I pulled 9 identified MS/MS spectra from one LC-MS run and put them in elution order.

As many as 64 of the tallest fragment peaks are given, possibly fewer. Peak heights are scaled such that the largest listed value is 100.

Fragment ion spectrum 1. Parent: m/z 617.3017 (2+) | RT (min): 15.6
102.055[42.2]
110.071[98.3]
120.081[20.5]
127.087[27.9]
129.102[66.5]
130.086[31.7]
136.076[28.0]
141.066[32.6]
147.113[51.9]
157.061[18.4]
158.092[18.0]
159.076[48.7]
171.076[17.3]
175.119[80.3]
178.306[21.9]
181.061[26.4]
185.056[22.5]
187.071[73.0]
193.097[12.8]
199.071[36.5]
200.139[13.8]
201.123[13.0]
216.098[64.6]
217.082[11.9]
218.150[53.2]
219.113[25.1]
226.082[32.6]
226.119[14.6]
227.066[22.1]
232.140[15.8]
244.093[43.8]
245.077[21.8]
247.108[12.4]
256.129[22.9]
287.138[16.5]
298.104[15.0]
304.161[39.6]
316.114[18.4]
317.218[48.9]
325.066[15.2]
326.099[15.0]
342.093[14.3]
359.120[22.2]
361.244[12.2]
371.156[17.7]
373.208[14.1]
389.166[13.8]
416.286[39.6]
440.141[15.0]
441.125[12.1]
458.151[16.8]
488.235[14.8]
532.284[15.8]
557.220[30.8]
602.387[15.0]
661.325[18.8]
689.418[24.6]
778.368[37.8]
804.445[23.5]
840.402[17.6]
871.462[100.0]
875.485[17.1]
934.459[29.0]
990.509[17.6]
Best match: NEDADSSVVVAK, firm, 99%
Calculated monoisotopic mass: 1232.5885 Da
Precursor mass error: +0.3 ppm
Interpreted peaks: 102.055 is immonium E; 129.102 is y1-18; 130.086 is y1-17; 147.113 is y1; 200.139 is y2-18; 201.123 is y2-17; 216.098 is a2; 218.150 is y2; 226.082 is b2-18; 227.066 is b2-17; 244.093 is b2; 317.218 is y3; 342.093 is b3-17; 359.120 is b3; 373.208 is int SSVV; 389.166 is int DSSV; 416.286 is y4; 602.387 is y6; 689.418 is y7; 804.445 is y8; 875.485 is y9; 990.509 is y10
Probably co-isolated: ADEAVENNHPLEVNSGR, charge 3, m/z 617.63; its peaks: 175.119 is y1; 187.071 is b2; 232.140 is y2; 316.114 is b3; 532.284 is y5; 661.325 is y6; 871.462 is y8

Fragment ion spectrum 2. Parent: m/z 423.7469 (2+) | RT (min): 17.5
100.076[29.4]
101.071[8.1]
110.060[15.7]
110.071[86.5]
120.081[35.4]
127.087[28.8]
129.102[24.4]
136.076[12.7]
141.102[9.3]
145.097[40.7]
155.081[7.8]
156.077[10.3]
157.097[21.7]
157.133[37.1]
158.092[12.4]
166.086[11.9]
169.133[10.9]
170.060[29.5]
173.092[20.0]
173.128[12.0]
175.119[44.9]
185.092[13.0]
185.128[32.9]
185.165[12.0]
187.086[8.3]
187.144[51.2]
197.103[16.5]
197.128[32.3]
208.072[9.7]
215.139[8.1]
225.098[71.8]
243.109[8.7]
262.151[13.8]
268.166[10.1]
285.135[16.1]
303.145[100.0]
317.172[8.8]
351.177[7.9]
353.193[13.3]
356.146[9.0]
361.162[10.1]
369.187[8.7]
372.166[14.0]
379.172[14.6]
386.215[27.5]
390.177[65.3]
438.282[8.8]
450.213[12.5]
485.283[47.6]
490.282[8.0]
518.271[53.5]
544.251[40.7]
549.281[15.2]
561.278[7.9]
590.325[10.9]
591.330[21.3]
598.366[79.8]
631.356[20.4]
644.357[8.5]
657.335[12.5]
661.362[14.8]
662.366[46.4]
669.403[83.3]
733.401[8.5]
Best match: IALVQM[+15.9949]R, good, 90%
Calculated monoisotopic mass: 845.4793 Da
Precursor mass error: -0.1 ppm
Interpreted peaks: 101.071 is immonium Q; 157.133 is a2; 158.092 is y1-17; 175.119 is y1; 185.128 is b2; 386.215 is y3-64; 450.213 is y3; 485.283 is y4-64; 549.281 is y4; 598.366 is y5-64; 662.366 is y5; 669.403 is y6-64; 733.401 is y6

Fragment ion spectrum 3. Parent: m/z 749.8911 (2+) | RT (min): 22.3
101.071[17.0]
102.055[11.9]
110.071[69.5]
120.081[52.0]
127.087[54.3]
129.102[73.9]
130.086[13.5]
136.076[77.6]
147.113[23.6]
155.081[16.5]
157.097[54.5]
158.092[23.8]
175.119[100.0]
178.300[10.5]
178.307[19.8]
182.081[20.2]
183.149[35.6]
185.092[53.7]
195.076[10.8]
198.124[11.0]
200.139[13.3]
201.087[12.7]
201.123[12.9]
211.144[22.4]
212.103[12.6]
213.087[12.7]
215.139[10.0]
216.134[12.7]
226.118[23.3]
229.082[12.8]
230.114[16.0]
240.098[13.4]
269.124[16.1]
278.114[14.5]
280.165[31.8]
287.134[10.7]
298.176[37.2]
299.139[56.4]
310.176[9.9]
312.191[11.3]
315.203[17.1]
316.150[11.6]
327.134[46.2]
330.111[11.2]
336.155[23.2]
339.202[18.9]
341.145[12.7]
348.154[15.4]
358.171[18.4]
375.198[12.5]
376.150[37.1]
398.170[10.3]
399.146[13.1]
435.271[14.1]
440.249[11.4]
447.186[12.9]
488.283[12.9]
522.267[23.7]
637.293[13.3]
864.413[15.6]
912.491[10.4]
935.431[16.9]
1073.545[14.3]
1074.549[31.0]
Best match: SPLQPLTQQETEK, good, 90%
Calculated monoisotopic mass: 1497.7675 Da
Precursor mass error: +0.1 ppm
Interpreted peaks: 101.071 is immonium Q; 102.055 is immonium E; 129.102 is y1-18; 130.086 is y1-17; 147.113 is y1; 157.097 is a2; 185.092 is b2; 280.165 is b3-18; 298.176 is b3; 1073.545 is y9

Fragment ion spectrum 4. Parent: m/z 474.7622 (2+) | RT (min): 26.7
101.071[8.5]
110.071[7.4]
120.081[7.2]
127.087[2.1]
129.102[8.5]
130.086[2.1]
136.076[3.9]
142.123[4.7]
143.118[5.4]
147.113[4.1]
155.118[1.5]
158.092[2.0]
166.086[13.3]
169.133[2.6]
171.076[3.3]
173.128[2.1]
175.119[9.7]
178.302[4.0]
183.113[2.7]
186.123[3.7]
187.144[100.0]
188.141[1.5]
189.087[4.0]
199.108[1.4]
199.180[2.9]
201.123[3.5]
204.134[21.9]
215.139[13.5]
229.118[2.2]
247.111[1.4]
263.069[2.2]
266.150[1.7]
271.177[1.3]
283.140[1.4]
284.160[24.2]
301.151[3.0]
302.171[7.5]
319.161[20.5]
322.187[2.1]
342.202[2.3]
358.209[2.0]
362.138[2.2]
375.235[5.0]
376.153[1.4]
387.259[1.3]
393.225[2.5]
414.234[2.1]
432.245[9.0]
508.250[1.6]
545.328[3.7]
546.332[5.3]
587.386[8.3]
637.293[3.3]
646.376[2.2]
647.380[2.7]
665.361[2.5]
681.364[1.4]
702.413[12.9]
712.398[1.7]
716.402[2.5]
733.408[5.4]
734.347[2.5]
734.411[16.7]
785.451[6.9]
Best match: VM[+15.9949]DLVSLR, good, 90%
Calculated monoisotopic mass: 947.5110 Da
Precursor mass error: -1.2 ppm
Interpreted peaks: 158.092 is y1-17; 175.119 is y1; 183.113 is b2-64; 247.111 is b2; 271.177 is y2-17; 358.209 is y3-17; 362.138 is b3; 375.235 is y3; 587.386 is y5; 702.413 is y6; 785.451 is y7-64

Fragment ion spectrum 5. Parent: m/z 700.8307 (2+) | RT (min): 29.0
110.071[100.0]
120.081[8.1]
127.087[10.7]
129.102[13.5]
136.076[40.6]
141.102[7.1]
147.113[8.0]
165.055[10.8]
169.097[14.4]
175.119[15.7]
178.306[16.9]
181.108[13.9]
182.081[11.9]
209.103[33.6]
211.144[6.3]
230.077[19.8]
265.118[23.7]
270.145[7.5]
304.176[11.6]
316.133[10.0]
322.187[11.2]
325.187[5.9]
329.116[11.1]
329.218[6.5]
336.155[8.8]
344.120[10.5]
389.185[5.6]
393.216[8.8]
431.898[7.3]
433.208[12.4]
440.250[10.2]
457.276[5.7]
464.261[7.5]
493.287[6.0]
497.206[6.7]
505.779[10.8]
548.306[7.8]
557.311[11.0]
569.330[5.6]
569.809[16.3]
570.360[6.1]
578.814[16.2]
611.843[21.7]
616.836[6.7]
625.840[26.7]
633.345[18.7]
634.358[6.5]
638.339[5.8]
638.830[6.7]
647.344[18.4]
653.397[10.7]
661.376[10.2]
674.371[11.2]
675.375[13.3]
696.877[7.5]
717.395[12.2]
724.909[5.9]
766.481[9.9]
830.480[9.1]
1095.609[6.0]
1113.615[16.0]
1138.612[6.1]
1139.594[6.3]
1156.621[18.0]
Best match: NDNYLM[+15.9949]LQM[+15.9949]VK, good, 90%
Calculated monoisotopic mass: 1399.6476 Da
Precursor mass error: -0.5 ppm
Interpreted peaks: 129.102 is y1-18; 136.076 is immonium Y; 147.113 is y1; 230.077 is b2; 329.218 is y3-64; 344.120 is b3; 393.216 is y3; 457.276 is y4-64; 570.360 is y5-64; 634.358 is y5; 717.395 is y6-64; 830.480 is y7-64

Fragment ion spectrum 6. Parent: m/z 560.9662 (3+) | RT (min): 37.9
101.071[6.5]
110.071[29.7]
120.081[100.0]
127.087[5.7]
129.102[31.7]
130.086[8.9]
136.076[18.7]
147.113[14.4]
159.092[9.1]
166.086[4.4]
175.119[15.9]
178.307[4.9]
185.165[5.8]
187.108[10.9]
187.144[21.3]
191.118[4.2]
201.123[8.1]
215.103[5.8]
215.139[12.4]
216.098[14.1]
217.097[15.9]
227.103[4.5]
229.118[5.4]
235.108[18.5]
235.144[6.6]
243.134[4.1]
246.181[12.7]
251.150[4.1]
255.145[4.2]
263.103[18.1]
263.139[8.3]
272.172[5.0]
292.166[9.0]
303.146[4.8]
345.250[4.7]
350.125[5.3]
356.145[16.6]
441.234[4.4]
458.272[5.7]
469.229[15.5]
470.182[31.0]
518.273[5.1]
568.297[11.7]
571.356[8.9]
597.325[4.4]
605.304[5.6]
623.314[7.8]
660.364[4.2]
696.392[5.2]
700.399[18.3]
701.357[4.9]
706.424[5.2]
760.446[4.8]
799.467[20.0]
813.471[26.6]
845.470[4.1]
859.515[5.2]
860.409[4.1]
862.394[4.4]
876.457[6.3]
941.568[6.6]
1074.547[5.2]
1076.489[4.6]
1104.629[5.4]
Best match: FDVSQYKPEEIVVK, firm, 99%
Calculated monoisotopic mass: 1679.8770 Da
Precursor mass error: -0.2 ppm
Interpreted peaks: 101.071 is immonium Q; 120.081 is immonium F; 129.102 is y1-18; 130.086 is y1-17; 136.076 is immonium Y; 147.113 is y1; 235.108 is a2; 246.181 is y2; 263.103 is b2; 345.250 is y3; 356.145 is int PEE; 469.229 is int PEEI; 568.297 is int PEEIV; 660.364 is y11(2+); 813.471 is y7; 941.568 is y8; 1104.629 is y9

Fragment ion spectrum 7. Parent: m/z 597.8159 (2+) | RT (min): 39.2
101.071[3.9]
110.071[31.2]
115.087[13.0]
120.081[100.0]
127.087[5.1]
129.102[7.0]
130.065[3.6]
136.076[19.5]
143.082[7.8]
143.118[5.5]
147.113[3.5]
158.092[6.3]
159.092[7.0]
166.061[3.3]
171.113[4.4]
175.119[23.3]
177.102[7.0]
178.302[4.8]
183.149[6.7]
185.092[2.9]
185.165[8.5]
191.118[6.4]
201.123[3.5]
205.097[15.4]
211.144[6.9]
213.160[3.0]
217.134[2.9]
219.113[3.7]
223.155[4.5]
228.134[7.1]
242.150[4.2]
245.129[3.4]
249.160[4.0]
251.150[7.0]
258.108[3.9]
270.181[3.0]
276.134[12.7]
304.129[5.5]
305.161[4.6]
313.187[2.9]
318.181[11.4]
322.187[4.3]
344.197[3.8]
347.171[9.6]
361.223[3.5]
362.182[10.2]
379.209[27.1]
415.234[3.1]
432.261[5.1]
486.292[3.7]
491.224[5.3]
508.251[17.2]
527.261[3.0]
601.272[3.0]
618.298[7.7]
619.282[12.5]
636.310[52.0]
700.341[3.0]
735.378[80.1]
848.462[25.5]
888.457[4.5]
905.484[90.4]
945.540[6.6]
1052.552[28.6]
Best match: AAFGLVQEGFR, firm, 99%
Calculated monoisotopic mass: 1193.6193 Da
Precursor mass error: -1.7 ppm
Interpreted peaks: 101.071 is immonium Q; 115.087 is a2; 120.081 is immonium F; 143.082 is b2; 143.118 is int GL-28; 158.092 is y1-17; 171.113 is int GL; 175.119 is y1; 177.102 is int FG-28; 185.165 is int LV-28; 191.118 is int AF-28; 205.097 is int FG; 213.160 is int LV; 219.113 is int AF; 228.134 is int VQ; 258.108 is int QE; 270.181 is int GLV; 276.134 is int AFG; 305.161 is y2-17; 318.181 is int FGL; 322.187 is y2; 347.171 is b4; 362.182 is y3-17; 379.209 is y3; 491.224 is y4-17; 508.251 is y4; 618.298 is y5-18; 619.282 is y5-17; 636.310 is y5; 735.378 is y6; 848.462 is y7; 888.457 is y8-17; 905.484 is y8; 1052.552 is y9

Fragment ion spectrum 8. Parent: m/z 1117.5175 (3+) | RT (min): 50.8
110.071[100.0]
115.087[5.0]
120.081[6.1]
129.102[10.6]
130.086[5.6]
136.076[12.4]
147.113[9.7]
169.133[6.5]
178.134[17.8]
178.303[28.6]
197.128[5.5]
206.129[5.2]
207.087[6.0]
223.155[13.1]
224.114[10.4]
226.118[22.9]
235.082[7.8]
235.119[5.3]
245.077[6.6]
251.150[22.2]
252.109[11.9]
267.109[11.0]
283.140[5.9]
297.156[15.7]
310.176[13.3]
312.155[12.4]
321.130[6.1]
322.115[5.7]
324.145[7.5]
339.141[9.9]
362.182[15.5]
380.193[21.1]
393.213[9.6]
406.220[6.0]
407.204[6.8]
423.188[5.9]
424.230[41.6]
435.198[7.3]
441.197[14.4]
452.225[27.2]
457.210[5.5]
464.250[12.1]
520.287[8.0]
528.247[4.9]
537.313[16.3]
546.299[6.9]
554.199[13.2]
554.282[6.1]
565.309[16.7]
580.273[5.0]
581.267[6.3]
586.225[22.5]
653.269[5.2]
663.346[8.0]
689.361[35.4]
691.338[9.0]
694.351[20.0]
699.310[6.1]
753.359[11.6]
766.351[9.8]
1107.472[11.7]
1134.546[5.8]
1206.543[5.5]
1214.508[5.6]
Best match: LSNHLEPVDELHWDDVIHEGFDPQAM[+15.9949]YK, good, 90%
Calculated monoisotopic mass: 3349.5350 Da
Precursor mass error: -1.3 ppm
Interpreted peaks: 110.071 is immonium H; 120.081 is immonium F; 129.102 is y1-18; 130.086 is y1-17; 136.076 is immonium Y; 147.113 is y1; 297.156 is b3-18; 310.176 is y2; 312.155 is int PVD; 321.130 is int SNH-18; 339.141 is int SNH; 362.182 is int HLE-18; 380.193 is int HLE; 393.213 is y3-64; 424.230 is a4; 435.198 is b4-17; 441.197 is int EPVD; 452.225 is b4; 457.210 is y3; 464.250 is y4-64; 528.247 is y4; 537.313 is a5; 554.199 is int HWDD; 554.282 is int PVDEL; 565.309 is b5; 689.361 is y6-64; 691.338 is int PVDELH; 694.351 is b6; 753.359 is y6; 1134.546 is b10

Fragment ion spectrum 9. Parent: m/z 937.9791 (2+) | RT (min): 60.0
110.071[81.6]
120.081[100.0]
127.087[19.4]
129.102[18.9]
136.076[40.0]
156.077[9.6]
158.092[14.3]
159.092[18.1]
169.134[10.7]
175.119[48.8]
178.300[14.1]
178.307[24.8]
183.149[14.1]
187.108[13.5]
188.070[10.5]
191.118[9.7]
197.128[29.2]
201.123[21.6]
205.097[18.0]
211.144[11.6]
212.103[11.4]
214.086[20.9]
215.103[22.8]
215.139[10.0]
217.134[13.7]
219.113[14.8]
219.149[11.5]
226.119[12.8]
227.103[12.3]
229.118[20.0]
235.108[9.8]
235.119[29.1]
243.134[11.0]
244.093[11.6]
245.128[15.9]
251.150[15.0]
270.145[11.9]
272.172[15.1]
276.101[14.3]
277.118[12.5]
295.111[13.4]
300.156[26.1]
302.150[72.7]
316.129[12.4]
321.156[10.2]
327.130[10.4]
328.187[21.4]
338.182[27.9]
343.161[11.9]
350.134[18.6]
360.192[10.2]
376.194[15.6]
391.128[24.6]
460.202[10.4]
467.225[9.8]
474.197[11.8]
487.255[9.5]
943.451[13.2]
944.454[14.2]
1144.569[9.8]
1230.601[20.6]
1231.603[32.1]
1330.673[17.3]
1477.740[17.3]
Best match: VDLAFVSTVAYLEEYR, good, 90%
Calculated monoisotopic mass: 1873.9462 Da
Precursor mass error: -1.4 ppm
Interpreted peaks: 120.081 is immonium F; 136.076 is immonium Y; 158.092 is y1-17; 175.119 is y1; 187.108 is a2; 215.103 is b2; 300.156 is int DLA; 321.156 is y2-17; 328.187 is b3; 338.182 is y2; 467.225 is y3; 943.451 is y7; 944.454 is y7 M+1; 1230.601 is y10

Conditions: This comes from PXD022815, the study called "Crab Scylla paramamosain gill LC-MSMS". The sample analysed here came from Scylla paramamosain. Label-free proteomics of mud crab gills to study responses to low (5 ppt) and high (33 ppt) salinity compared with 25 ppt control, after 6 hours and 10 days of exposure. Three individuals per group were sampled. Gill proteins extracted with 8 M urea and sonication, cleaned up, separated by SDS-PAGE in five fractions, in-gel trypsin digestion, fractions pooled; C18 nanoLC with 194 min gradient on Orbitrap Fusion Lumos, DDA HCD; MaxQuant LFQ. For digestion, trypsin was used. Fragmentation by HCD; spectra measured on Orbitrap Fusion Lumos.